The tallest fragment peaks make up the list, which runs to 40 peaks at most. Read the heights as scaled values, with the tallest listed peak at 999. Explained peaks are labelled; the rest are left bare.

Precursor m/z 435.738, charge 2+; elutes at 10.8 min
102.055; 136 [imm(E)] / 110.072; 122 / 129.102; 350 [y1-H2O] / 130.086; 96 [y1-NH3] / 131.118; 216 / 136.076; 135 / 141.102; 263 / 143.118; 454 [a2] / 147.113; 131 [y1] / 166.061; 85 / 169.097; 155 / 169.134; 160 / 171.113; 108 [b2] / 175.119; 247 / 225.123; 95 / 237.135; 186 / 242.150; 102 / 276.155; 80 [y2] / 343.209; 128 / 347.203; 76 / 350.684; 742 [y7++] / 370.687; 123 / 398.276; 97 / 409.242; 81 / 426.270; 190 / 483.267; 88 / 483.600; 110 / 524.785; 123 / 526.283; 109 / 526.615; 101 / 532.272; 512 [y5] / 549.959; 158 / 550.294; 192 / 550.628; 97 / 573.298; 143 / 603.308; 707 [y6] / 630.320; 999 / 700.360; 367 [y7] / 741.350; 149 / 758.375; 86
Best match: GLPAGAQEK
Match confidence: 99%
Elemental formula: C37H63N11O13
Protein match: Perilipin-5 (PLIN5, Q00G26)
Location: 307-315
Taxon: Homo sapiens
Neutral mass: 869.461 Da

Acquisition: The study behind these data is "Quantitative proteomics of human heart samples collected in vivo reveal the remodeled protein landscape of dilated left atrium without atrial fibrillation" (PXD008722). Taxonomy: Homo sapiens. Experimental condition: material: right atrium biopsy; clinical group: mitral valve regurgitation; fraction: 10. The proteins had been digested by trypsin. How were the spectra acquired? On Q Exactive, using HCD.